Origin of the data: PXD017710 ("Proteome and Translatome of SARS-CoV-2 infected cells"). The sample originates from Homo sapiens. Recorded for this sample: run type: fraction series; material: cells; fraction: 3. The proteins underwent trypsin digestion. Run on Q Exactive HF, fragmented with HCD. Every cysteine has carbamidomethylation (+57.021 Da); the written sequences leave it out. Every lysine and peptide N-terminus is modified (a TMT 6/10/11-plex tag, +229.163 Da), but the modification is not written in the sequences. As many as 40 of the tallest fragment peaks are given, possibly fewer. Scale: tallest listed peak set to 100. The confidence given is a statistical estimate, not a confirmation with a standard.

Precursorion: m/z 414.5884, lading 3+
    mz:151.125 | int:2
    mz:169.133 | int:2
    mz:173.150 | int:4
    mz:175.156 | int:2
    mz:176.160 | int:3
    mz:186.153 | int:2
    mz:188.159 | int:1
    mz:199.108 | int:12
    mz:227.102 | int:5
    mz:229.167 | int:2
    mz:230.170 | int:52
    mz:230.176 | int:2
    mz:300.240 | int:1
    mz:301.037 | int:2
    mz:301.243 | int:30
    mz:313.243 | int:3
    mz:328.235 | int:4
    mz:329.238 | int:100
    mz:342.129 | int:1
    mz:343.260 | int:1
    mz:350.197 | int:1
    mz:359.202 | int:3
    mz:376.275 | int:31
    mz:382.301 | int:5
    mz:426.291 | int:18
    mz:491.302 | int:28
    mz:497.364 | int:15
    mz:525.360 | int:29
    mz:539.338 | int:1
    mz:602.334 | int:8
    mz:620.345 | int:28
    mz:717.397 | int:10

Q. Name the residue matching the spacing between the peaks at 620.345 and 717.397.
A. A difference of 97.052 is observed; it matches proline (P), residue mass 97.053.

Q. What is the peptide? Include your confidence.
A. VPVPEDK
Match confidence: secure
Other contenders: none

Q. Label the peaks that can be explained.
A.
PE-CO internal 199.108
PE internal 227.102
whole tag 230.170
a1 301.243
b1 329.238
PED internal 342.129
y4-H2O(2+) 350.197
y4(2+) 359.202
y1 376.275
b2 426.291
y2 491.302
a3 497.364
b3 525.360
y3-H2O 602.334
y3 620.345
y4 717.397

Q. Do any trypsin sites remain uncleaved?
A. The peptide contains none.

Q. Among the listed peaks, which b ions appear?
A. b1, b2 and b3.

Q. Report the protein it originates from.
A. ATP synthase peripheral stalk subunit d, mitochondrial (ATP5PD, O75947), residues 79 to 85.